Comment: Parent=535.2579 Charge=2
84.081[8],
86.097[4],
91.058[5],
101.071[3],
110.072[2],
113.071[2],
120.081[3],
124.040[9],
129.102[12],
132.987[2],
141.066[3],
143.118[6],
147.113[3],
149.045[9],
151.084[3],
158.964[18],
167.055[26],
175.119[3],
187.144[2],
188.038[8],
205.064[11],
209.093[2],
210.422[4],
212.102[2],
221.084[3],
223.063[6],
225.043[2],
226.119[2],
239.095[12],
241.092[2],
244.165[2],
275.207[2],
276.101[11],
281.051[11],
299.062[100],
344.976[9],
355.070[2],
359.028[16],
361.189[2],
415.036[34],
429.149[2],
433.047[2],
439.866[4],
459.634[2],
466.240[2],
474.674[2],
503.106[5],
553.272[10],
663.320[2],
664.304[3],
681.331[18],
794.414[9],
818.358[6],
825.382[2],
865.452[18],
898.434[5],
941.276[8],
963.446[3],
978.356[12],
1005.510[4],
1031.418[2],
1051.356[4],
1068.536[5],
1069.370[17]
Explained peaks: {"imm. L/I": 86.10, "imm. Q": 101.07, "b2-CH4SO": 141.07, "y1": 175.12, "b2": 205.06, "b3-CH4SO": 212.10, "b3": 276.10, "y3": 466.24, "y4": 553.27, "y5-H2O": 663.32, "y5-NH3": 664.30, "y5": 681.33, "y6": 794.41, "y7": 865.45}
Peptide matches:
1) GM[+15.9949]AIQSYQR	99%
Chemical formula: C44H72N14O15S | Theoretical neutral mass: 1068.5022 Da | Precursor mass error: -0.9 ppm | Share of listed intensity explained: 19% | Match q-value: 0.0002 | Protein match: AAA-type ATPase domain-containing putative archaeal cell division protein Vps4 (CdvC) (cdvC, A0A060HUR8) | Position in protein: 29-37 | Protein's organism: Nitrososphaera viennensis | Residues the ladder does not order: G1-M2, Y7-Q8

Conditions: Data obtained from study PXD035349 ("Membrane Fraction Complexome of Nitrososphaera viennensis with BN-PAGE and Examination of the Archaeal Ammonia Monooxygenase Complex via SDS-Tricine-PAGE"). Sample species: Nitrososphaera viennensis EN76. enzyme=trypsin. Mass spectrometer: Q Exactive HF. Note that fragments of known charge are reported as if singly charged.